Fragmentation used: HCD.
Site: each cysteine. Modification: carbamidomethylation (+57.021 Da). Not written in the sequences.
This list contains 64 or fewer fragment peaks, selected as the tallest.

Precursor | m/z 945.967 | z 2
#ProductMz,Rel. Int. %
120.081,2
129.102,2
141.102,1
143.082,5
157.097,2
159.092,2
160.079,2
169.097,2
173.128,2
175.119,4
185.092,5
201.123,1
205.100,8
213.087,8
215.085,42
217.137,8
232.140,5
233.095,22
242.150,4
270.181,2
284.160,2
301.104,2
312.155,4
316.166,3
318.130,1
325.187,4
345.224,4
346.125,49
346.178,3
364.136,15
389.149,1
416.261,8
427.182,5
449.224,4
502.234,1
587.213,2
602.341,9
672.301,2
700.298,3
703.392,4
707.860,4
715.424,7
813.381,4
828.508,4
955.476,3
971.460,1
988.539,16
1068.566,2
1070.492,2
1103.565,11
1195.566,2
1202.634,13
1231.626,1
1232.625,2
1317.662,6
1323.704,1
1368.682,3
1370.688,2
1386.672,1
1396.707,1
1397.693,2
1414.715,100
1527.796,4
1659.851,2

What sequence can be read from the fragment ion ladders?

Taking the precursor at m/z 945.967 with its charge of 2+, we get a neutral mass of 1889.919 Da.

y ladder as read from the C-terminus, with water plus a proton (19.018) as the base:
y1 175.119: +156.101 = R
y2 232.140: +57.021 = G
y3 345.224: +113.084 = L/I
y4 416.261: +71.037 = A
y5 602.341: +186.080 = W
y6 715.424: +113.083 = L/I
y7 828.508: +113.084 = L/I
y8 988.539: +160.031 = C(+57.02)
y9 1103.565: +115.026 = D
y10 1202.634: +99.069 = V
y11 1317.662: +115.028 = D
y12 1414.715: +97.053 = P
y13 1527.796: +113.081 = L/I
Last y -> MH+ (whole peptide): 363.13 = a gap, left open

b series (read from the N-terminus; start 1.007, a proton):
b2 233.095: +232.088 = tentatively M + T, order unknown
b3 364.136: +131.041 = M

That gives <gap 232.088>MLPDVDCLLWALGR; these steps do not settle the rest. L = Leu or Ile.

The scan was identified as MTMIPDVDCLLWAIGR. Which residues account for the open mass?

232.088 = MT (calculated 232.088)
The peptide's calculated mass is 1889.920 Da.

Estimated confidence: almost certain, 99%
Explained peaks:
159.09	immonium W
175.12	y1+
185.09	PD-CO internal
205.10	a2+
213.09	PD internal
215.09	b2-H2O+
232.14	y2+
233.10	b2+
242.15	AIG internal
312.16	PDV internal
345.22	y3+
346.13	b3-H2O+
346.18	TMI internal
364.14	b3+
389.15	DCL internal
416.26	y4+
427.18	PDVD internal
502.23	DCLL internal
587.21	PDVDC internal
602.34	y5+
700.30	PDVDCL internal
707.86	y12++
715.42	y6+
828.51	y7+
988.54	y8+
1103.57	y9+
1202.63	y10+
1317.66	y11+
1396.71	y12-H2O+
1397.69	y12-NH3+
1414.72	y12+
1527.80	y13+